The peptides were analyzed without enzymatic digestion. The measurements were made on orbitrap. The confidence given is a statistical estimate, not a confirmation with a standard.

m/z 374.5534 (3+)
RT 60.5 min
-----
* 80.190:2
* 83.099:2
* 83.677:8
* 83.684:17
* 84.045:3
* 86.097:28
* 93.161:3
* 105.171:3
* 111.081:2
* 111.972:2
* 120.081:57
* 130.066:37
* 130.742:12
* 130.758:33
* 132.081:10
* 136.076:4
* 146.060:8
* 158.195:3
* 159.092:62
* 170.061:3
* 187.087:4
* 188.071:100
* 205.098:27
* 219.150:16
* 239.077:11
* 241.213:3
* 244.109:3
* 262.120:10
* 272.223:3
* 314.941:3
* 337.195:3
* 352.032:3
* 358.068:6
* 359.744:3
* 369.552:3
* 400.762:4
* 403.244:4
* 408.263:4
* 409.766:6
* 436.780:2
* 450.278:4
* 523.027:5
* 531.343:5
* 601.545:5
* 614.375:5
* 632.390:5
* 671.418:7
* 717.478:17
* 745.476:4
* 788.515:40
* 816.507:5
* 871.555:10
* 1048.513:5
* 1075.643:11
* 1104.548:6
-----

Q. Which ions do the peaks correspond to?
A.
- 205.098: y1 +W
- 403.244: b3 +FVR
- 531.343: b4 +K
- 632.390: b5 +T
- 745.476: b6 +L
- 816.507: b7 +A
- 187.087: y1-H2O
- 614.375: b5-H2O
- 450.278: b8-H2O^2
- 219.150: a2
- 717.478: a6
- 788.515: a7
- 86.097: imm. L/I
- 120.081: imm. F
- 159.092: imm. W

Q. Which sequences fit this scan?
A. FVRKTLATW, almost certain

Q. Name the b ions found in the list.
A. b3, b4, b5, b6 and b7.

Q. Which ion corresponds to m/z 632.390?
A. What appears at m/z 632.390 is b5, namely the first 5 residues (FVRKT), charge 1+.